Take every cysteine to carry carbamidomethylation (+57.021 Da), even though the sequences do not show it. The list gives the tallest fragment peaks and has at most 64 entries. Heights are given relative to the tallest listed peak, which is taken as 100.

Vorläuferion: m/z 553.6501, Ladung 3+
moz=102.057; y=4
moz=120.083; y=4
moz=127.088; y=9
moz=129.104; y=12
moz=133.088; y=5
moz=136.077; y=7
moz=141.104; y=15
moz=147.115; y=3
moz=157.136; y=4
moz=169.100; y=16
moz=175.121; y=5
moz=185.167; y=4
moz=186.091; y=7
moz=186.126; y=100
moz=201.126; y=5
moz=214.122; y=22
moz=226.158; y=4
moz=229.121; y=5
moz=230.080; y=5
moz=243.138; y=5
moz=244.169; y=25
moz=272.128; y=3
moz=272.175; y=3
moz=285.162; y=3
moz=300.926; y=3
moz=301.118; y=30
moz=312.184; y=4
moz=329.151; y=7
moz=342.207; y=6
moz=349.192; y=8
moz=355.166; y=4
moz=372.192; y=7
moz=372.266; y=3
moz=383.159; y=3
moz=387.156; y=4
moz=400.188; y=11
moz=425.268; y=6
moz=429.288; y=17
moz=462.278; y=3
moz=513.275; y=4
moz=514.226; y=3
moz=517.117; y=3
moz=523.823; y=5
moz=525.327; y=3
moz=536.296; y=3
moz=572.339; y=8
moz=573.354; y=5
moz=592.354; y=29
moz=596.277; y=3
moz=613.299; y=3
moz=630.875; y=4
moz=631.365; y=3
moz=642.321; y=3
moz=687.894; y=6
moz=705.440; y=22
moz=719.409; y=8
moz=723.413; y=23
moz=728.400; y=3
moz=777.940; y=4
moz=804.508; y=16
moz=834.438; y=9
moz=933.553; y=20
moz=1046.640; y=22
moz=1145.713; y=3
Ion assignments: y1 +K 147.115 | y2 +P 244.169 | y3 +K 372.266 | y4 +G 429.288 | y5 +Y 592.354 | y6 +L 705.440 | y7 +V 804.508 | y8 +E 933.553 | y9 +L 1046.640 | y9(2+) 523.823 | y10 +V 1145.713 | y10(2+) 573.354 | y11(2+) +D 630.875 | y12(2+) +N 687.894 | y13(2+) +A 723.413 | b2 +NV 214.122 | b3 +A 285.162 | b6 +NDV 613.299 | y1-H2O 129.104 | y2-H2O 226.158 | b6-NH3 596.277 | a2 186.126 | int(AN) 186.091 | int(EV-CO) 201.126 | int(EV) 229.121 | int(ND) 230.080 | int(LE) 243.138 | int(AND) 301.118 | int(NDV) 329.151 | int(VLE) 342.207 | int(YGK) 349.192 | int(VAND) 400.188 | int(LYGK) 462.278 | immonium E 102.057 | immonium Y 136.077
Sequences that fit: {"NVANDVLEVLYGKPK": 0.99}
Modifications: none
Formula: C75H123N19O23
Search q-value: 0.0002
Organism: Carnobacterium maltaromaticum
Measured neutral mass: 1657.928 Da
Residues the ladder does not order: N1-V2

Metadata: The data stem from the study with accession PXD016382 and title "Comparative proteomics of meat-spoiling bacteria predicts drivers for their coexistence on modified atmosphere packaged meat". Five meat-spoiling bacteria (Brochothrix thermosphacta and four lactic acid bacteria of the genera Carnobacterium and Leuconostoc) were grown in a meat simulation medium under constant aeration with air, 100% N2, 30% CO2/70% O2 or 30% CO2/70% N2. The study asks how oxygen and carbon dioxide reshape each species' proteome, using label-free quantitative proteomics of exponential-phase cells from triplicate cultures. The sample: material: bacterial cells; medium: meat simulation medium; time: exponential growth phase. Enzyme: trypsin. Measured on Q Exactive HF-X (HCD).